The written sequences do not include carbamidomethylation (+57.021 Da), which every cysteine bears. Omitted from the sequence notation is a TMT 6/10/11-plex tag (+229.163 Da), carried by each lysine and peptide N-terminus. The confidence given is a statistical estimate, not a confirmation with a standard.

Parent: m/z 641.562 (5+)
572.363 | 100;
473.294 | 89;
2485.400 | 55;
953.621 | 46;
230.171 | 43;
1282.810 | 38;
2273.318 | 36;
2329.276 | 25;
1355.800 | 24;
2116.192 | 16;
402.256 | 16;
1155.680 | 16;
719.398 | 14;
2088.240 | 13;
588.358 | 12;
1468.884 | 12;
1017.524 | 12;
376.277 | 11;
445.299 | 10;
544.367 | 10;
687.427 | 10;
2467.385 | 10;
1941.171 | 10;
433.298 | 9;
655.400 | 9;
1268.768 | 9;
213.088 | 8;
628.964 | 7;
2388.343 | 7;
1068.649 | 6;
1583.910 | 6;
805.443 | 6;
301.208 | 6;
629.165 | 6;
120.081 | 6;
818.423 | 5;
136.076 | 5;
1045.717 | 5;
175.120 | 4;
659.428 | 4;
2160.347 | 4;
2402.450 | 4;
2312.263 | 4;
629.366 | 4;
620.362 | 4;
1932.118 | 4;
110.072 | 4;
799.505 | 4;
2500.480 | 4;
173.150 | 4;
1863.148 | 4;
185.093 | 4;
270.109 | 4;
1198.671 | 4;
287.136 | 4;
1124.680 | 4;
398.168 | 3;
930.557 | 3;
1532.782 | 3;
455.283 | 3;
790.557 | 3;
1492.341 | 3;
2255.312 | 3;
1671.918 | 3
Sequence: ATAVM(ox)PDGQFKDISLSDYKGK
Reliability: near certain, 99%
Other possibilities: none
Monoisotopic mass: 3202.7719 Da; Bond coverage: 19 of 20
Peak annotations: b4 at 572.36, b3 at 473.29, y16 at 2485.40, y4 at 953.62, tag ion at 230.17, y14 at 2273.32, y8 at 1355.80, b2 at 402.26, y6 at 1155.68, b5 at 719.40, y12 at 2088.24, y9 at 1468.88, y1 at 376.28, a3 at 445.30, a4 at 544.37, y16-H2O at 2467.39, y11 at 1941.17, y2 at 433.30, b5-CH4SO at 655.40, y7 at 1268.77, PD internal at 213.09, y15 at 2388.34, y5 at 1068.65, y10 at 1583.91, b1 at 301.21, imm(F) at 120.08, imm(Y) at 136.08, FKD internal at 620.36, PD-CO internal at 185.09, PDG internal at 270.11, PDGQ internal at 398.17, b3-H2O at 455.28, y3 at 790.56, y14-H2O at 2255.31, b12-CH4SO at 1671.92

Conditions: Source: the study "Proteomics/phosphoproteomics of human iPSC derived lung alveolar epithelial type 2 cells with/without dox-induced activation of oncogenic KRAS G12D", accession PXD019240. Sample species: Homo sapiens. Proteins were subjected to digestion with trypsin. The instrument in this experiment was Q Exactive HF-X. Fragment peaks have been charge-reduced to 1+ wherever their charge could be determined.